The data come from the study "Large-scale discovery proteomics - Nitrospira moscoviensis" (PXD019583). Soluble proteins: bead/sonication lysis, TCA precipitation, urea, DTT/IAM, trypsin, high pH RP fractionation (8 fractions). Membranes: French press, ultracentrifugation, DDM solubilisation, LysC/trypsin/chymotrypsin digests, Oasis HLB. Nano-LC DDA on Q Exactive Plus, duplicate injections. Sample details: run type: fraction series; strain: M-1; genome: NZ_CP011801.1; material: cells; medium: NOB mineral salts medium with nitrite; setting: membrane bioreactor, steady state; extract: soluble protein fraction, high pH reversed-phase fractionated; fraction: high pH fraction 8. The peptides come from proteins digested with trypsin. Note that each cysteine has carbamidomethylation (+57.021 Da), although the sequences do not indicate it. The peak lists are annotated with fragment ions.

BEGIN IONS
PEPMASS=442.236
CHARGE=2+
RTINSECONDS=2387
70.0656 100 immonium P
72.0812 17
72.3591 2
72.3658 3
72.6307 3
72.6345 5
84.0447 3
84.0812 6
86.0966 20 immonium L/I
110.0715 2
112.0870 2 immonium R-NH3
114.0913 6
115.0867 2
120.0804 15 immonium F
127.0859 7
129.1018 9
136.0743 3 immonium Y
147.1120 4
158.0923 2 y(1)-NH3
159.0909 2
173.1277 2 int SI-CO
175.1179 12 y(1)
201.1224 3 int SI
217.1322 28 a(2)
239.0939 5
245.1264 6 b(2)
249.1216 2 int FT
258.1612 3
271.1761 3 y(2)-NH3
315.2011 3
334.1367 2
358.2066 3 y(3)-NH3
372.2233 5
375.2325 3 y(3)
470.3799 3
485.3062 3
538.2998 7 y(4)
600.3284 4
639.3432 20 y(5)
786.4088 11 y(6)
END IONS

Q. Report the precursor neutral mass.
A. 882.457 Da; that is (m/z − 1.00728) times 2.

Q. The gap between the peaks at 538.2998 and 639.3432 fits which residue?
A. The separation is 101.0434, consistent with threonine (T) at residue mass 101.0477.

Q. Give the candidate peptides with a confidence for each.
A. PFTYSIR, probability 99%

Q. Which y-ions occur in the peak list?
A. y1, y3, y4, y5 and y6.

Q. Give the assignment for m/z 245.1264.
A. m/z 245.1264 is identified as b(2), representing the first 2 residues (PF), charge 1+.

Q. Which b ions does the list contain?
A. b2.

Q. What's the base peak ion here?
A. Assignment for m/z 70.0656: immonium P, i.e. the immonium ion of proline.